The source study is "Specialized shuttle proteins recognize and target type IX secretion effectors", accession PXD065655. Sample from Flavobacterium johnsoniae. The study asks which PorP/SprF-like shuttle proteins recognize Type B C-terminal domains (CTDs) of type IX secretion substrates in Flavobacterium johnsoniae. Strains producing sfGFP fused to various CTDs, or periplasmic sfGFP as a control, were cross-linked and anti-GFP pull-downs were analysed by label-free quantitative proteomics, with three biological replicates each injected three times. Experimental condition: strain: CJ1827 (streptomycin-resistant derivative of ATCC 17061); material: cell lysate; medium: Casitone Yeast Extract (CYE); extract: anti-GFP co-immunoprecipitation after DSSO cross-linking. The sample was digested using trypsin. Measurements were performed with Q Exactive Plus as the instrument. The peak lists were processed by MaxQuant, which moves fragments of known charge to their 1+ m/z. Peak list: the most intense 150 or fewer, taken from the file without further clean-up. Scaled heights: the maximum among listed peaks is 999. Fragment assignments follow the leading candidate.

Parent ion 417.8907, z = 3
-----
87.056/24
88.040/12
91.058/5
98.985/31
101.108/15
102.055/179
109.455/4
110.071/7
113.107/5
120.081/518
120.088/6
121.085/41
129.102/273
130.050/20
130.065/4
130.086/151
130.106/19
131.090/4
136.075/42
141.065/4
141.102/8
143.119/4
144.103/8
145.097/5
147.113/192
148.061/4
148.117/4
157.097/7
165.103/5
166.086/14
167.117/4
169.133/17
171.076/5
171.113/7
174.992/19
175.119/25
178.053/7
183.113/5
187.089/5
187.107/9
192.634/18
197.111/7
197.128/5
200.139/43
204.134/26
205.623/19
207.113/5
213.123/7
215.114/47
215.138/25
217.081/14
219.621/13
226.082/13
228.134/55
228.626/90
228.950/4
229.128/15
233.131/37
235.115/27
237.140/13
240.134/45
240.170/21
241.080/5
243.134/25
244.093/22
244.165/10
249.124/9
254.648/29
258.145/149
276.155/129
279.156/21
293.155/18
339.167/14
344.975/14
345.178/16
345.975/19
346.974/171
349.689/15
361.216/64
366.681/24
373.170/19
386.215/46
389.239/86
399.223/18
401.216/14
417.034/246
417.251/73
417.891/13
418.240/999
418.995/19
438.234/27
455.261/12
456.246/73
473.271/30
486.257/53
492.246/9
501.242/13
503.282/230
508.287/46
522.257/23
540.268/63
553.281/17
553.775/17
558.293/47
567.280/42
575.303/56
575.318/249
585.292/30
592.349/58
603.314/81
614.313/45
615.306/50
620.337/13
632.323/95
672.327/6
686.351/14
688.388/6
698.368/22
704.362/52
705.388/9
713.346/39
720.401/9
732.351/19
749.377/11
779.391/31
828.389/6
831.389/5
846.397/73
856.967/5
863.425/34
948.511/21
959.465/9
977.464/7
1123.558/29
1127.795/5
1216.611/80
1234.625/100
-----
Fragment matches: 87.056 N immonium | 88.040 D immonium | 101.108 a1 | 102.055 E immonium | 120.081 F immonium | 121.085 F immonium 13C | 129.102 b2 2+ | 130.086 y1-NH3 | 131.090 y1-NH3 13C | 147.113 y1 | 148.117 y1 13C | 171.113 b3-NH3 2+ | 215.138 internal LE-CO | 217.081 internal TD | 226.082 internal EN-H2O | 228.134 b4-H2O 2+ | 228.626 b4-NH3 2+ | 229.128 b4-NH3 2+ 13C | 237.140 b4 2+ | 240.170 b2-NH3 | 243.134 internal LE | 244.093 internal EN | 258.145 y2-H2O | 276.155 y2 | 345.178 internal KTD | 366.681 b6-NH3 2+ | 389.239 y3 | 417.891 p 3+ | 455.261 b4-H2O | 456.246 b4-NH3 | 473.271 b4 | 486.257 y4-NH3 | 492.246 internal KTDF | 503.282 y4 | 553.281 b9 2+ | 553.775 y9-NH3 2+ | 592.349 a5 | 603.314 b5-NH3 | 614.313 y5-H2O | 620.337 b5 | 632.323 y5 | 732.351 b6-NH3 | 749.377 b6 | 779.391 y6 | 846.397 b7-NH3 | 863.425 b7 | 977.464 y8-H2O | 1123.558 y9
Best candidate: KKTDFENLEK
Confidence in the match: secure, 99%
Calculated mass: 1250.6507 Da
Matched intensity: 47%
Backbone bonds with an ion: 8 of 9
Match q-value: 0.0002
Observed mass: 1250.650 Da
Residues the ladder does not order: T3-D4